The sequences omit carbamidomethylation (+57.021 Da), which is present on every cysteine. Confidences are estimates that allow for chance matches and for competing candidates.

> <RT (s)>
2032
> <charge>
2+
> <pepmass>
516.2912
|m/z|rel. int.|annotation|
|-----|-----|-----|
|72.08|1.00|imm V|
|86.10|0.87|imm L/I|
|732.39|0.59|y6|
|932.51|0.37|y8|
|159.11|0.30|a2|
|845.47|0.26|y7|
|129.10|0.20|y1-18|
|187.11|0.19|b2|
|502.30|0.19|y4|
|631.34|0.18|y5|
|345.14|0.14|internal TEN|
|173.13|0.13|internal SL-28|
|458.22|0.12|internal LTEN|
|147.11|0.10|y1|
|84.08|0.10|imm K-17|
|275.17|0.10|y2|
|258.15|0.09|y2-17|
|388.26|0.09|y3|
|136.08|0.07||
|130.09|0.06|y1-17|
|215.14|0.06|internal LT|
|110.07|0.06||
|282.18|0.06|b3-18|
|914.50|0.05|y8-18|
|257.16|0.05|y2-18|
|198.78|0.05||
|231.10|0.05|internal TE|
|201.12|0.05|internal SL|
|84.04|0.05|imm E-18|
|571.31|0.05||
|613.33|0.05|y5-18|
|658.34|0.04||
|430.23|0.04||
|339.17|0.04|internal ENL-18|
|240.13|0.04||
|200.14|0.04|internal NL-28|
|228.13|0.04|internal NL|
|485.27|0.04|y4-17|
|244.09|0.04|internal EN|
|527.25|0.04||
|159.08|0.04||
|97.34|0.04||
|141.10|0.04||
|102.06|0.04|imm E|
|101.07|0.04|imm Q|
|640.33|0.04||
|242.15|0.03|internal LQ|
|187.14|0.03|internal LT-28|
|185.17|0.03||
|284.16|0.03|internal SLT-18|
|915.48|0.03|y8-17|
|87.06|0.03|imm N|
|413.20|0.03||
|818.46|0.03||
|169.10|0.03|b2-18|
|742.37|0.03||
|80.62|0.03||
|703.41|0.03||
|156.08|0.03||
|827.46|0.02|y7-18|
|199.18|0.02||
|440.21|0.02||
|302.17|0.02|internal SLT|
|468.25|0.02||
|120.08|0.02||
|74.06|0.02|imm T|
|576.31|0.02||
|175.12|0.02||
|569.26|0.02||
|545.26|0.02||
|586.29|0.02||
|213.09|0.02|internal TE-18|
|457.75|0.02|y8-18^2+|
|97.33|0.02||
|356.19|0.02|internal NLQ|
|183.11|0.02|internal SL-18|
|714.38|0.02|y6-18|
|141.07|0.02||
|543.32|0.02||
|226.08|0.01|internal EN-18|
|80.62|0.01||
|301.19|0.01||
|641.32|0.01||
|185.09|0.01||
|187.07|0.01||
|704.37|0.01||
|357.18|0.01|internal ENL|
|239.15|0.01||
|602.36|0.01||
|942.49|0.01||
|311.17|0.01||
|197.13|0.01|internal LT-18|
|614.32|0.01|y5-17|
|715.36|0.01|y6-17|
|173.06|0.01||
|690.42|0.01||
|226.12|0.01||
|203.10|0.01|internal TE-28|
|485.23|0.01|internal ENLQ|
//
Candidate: VSLTENLQK, probability 99%
PTMs: none
Molecular formula: C44H78N12O16
Theoretical neutral mass: 1030.5659 Da
Precursor error: +1.9 ppm
Share of listed intensity explained: 84%
Cleavages seen: 8 of 8

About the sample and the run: Conditions of this sample: organism: Treponema phagedenis; material: cell pellet. The peptides result from digestion with trypsin. Spectra were acquired on Q Exactive.